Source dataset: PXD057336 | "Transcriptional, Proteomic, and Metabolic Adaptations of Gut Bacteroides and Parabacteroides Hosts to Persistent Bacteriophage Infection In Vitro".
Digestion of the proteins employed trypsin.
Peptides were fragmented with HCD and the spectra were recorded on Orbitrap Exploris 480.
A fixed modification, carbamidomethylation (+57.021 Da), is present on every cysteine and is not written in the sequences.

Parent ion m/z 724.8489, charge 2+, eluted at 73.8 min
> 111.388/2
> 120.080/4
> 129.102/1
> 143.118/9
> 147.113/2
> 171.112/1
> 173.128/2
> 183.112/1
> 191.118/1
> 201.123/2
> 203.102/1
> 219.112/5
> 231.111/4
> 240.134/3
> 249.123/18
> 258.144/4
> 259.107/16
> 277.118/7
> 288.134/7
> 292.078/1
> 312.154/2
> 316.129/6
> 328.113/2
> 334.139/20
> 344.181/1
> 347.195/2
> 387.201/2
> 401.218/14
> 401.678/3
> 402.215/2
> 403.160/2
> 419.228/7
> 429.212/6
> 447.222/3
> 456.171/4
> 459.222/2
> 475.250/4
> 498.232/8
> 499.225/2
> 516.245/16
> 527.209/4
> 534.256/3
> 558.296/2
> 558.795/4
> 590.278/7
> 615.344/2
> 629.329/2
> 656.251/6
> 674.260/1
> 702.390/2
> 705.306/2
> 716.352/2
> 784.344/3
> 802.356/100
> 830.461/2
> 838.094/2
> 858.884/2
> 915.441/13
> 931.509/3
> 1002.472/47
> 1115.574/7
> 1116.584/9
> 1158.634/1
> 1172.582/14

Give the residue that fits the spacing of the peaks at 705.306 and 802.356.
Subtraction gives 97.050, which matches the residue mass of proline (P) (97.053).

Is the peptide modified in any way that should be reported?
No, none to report.

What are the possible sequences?
EFGISIPDDQAEK (confident, 99%)

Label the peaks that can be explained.
| m/z | ion |
|---|---|
| 802.356 | y7 |
| 1002.472 | y9 |
| 334.139 | b3 |
| 249.123 | a2 |
| 259.107 | b2-H2O |
| 516.245 | b5-H2O |
| 1172.582 | y11 |
| 915.441 | y8 |
| 143.118 | GI-CO internal |
| 419.228 | a4 |
| 590.278 | y5 |
| 277.118 | b2 |
| 656.251 | PDDQAE internal |
| 316.129 | b3-H2O |
| 429.212 | b4-H2O |
| 120.080 | imm(F) |
| 475.250 | y4 |
| 258.144 | y2-H2O |
| 527.209 | PDDQA internal |
| 456.171 | PDDQ internal |
| 784.344 | y7-H2O |
| 447.222 | b4 |
| 401.678 | y7++ |
| 534.256 | b5 |
| 347.195 | y3 |
| 705.306 | y6 |
| 147.113 | y1 |
| 201.123 | IS internal |
| 173.128 | IS-CO internal |
| 328.113 | PDD internal |
| 629.329 | b6-H2O |
| 183.112 | IS-H2O internal |
| 129.102 | y1-H2O |
| 171.112 | GI internal |

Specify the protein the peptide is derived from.
Acyl carrier protein (acpP, Q8A2E6, Bacteroides thetaiotaomicron), residues 50 to 62 (other genes whose proteins hold it: 2).

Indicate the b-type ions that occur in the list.
b2, b3, b4 and b5.